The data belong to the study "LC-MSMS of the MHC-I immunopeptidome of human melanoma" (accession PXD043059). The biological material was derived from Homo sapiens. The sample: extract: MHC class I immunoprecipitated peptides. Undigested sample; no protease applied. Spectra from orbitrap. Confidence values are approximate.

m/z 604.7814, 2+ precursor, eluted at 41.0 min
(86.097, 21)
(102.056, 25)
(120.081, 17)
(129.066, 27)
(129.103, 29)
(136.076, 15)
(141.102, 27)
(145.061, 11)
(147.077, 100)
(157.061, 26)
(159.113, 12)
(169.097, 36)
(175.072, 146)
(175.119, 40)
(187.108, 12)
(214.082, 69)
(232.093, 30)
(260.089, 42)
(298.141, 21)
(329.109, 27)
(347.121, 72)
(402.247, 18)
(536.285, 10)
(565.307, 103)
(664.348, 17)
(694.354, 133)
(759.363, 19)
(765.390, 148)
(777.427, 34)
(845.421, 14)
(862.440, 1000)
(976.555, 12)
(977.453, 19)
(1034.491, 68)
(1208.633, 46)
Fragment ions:
* 86.097 = immonium L/I
* 102.056 = immonium E
* 136.076 = immonium Y
* 141.102 = int(PA-CO)
* 145.061 = int(SG)
* 147.077 = a2
* 157.061 = b2-H2O
* 169.097 = int(PA)
* 175.072 = b2
* 175.119 = y1
* 214.082 = b3-H2O
* 232.093 = b3
* 260.089 = int(SGD)
* 298.141 = int(PAE)
* 329.109 = b4-H2O
* 347.121 = b4
* 402.247 = y3
* 565.307 = y4
* 694.354 = y5
* 765.390 = y6
* 845.421 = y7-NH3
* 862.440 = y7
* 1034.491 = y9
Top hit: SSGDPAEYNLR
Confidence: 99%
Mods: none
Bond coverage: 8 of 10
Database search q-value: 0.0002
Residues the ladder does not order: N9-L10